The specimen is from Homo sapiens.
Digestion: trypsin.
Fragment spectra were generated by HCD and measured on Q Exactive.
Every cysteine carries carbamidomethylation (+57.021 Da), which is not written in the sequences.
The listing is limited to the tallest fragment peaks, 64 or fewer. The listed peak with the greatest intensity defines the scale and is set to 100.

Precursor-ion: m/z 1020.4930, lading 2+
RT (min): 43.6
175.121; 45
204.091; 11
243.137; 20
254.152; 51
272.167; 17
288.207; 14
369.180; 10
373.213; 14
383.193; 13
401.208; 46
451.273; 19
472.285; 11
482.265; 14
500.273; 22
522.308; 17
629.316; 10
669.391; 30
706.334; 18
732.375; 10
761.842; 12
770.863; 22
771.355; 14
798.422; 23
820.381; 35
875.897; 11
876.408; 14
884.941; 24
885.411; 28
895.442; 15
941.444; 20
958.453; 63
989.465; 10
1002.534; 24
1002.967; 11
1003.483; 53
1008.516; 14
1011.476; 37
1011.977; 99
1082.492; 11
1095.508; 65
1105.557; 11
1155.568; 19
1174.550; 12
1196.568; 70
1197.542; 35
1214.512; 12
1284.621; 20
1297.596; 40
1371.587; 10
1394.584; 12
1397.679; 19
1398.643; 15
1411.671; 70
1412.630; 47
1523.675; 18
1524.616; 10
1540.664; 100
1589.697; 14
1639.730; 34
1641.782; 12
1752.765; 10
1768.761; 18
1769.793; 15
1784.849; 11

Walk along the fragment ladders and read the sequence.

With m/z 1020.4930 and charge 2+, the precursor has a neutral mass of 2038.971 Da.

In the y series, reading runs from the C-terminus and begins at water plus a proton (19.018):
y1 175.121: +156.103 = R
y2 288.207: +113.086 = L/I
y3 451.273: +163.066 = Y
y4 522.308: +71.035 = A
y6 798.422: +276.114 = a gap consistent with E + F
y7 958.453: +160.031 = C(+57.02)
y8 1095.508: +137.055 = H
y9 1196.568: +101.060 = T
y10 1297.596: +101.028 = T
y12 1540.664: +243.068 = a gap consistent with D + Q, or E + N
y13 1639.730: +99.066 = V
y14 1768.761: +129.031 = E
Delta mass, final y ion to intact peptide (MH+): 271.22 = residues left unassigned

Take a proton (1.007) as the start and read the b series from the N-terminus:
b? 401.208: +400.201 = residues left unassigned
b? 500.273: +99.065 = V
b? 629.316: +129.043 = E
b? 1371.587: +742.271 = residues left unassigned
b? 1589.697: +218.110 = a gap consistent with A + F
b? 1752.765: +163.068 = Y
What remains between the final b ion and the whole peptide (MH+, less water)? 269.20 = a gap consistent with L/I + R

b 629.316 plus y 1297.596 differs from the neutral mass plus two protons by 114.07 = N
b 1371.587 plus y 798.422 differs from the neutral mass plus two protons by 129.02 = E
b 1371.587 plus y 522.308 differs from the neutral mass plus two protons by 147.09 = F

Partial sequence: {271.22}EVENTTHCEFAYLR. Mass does not tell L from I, so L stands for either.

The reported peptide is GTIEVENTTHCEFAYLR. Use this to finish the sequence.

271.22: GTI, 271.153 by calculation
Whole peptide: calculated 2038.942 Da, measured 2038.971.

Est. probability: 99%
Matched peaks:
y1: 175.121
internal IE: 243.137
b3-H2O: 254.152
y2: 288.207
a4: 373.213
b4-H2O: 383.193
b4: 401.208
y3: 451.273
b5-H2O: 482.265
b5: 500.273
y4: 522.308
b6: 629.316
y11^2: 706.334
y12-H2O^2: 761.842
y6: 798.422
y13^2: 820.381
y14-H2O^2: 875.897
y15^2: 941.444
y7: 958.453
parent-H2O^2: 1011.476
parent-NH3^2: 1011.977
b10: 1082.492
y8: 1095.508
y9: 1196.568
y10: 1297.596
b12: 1371.587
y12-NH3: 1523.675
y12: 1540.664
b14: 1589.697
y13: 1639.730
b15: 1752.765
y14: 1768.761